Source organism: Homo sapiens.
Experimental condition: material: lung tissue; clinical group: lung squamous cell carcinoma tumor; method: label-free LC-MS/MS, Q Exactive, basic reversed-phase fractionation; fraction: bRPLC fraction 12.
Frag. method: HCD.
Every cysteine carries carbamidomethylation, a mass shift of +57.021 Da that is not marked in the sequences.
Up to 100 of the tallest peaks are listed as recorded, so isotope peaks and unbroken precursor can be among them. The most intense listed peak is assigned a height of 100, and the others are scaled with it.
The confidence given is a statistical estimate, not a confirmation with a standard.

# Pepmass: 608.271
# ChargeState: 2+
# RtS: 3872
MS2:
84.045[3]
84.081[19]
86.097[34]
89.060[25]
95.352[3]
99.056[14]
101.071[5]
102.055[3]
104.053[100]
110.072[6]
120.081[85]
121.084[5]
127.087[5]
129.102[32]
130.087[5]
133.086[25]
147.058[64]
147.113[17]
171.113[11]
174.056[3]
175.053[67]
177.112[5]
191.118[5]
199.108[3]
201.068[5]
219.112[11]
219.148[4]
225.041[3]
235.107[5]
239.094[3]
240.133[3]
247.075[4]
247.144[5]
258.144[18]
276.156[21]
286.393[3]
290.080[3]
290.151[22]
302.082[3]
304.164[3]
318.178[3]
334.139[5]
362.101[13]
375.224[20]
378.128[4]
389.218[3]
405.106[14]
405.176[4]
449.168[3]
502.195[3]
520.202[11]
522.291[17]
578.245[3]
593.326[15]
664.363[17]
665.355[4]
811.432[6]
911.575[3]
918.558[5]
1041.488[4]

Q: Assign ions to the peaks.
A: 147.113 [y1], 276.156 [y2], 375.224 [y3], 522.291 [y4], 593.326 [y5], 664.363 [y6], 811.432 [y7], 1041.488 [y9], 175.053 [b1], 290.080 [b2], 405.106 [b3], 129.102 [y1-H2O], 130.087 [y1-NH3], 258.144 [y2-H2O], 147.058 [a1], 191.118 [internal FA-CO], 219.112 [internal FA], 219.148 [internal FV-CO], 247.144 [internal FV], 290.151 [internal FAA], 318.178 [internal AFV], 334.139 [internal DFA], 378.128 [internal DDF], 389.218 [internal AAFV], 405.176 [internal DFAA], 449.168 [internal DDFA], 84.045 [imm(E-H2O)], 84.081 [imm(K-NH3)], 102.055 [imm(E)], 104.053 [imm(M)], 120.081 [imm(F)], 121.084 [imm(F) 13C]

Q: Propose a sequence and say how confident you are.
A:
* (+43.01)-MDDFAAFVEK - 0.99